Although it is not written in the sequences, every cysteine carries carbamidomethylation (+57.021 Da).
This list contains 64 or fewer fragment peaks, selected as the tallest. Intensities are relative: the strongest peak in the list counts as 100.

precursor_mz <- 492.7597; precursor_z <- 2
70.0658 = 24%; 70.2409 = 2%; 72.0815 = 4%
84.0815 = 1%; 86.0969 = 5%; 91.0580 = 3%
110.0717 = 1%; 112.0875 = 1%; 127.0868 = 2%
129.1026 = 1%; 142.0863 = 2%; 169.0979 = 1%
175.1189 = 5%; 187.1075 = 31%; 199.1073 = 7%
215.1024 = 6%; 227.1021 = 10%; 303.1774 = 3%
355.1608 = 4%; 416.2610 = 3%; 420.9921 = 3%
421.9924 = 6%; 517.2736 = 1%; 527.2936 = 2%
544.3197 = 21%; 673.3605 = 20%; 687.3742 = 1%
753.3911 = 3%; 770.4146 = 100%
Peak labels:
  175.1189 y1 +R
  303.1774 y2 +Q
  416.2610 y3 +I
  544.3197 y4 +Q
  673.3605 y5 +E
  770.4146 y6 +P
  215.1024 b2 +DV
  527.2936 y4-NH3
  753.3911 y6-NH3
  187.1075 a2
  199.1073 int PE-CO
  227.1021 int PE
  355.1608 int PEQ
  70.0658 imm(P)
  72.0815 imm(V)
  86.0969 imm(L/I)
  112.0875 imm(R-NH3)
Interpretation: DVPEQIQR [99%]
Calculated monoisotopic mass: 983.5036 Da
Precursor mass error: +1.3 ppm
Bond coverage: 6 of 7
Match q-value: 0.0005
Protein match: Catalase A (katA, O52762)
Residues: 449-456
Species: Pseudomonas aeruginosa
Neutral mass: 983.505 Da
Stretches of unproven order: D1-V2

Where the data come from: The origin of the sample is Pseudomonas aeruginosa BWHPSA046. The sample: strain: PAO1; material: total cell lysate; extract: streptavidin enrichment of desthiobiotin-clicked proteins. Protein digestion was performed with trypsin. For these measurements the instrument was Q Exactive Plus. The peak lists were processed by MaxQuant, which moves fragments of known charge to their 1+ m/z.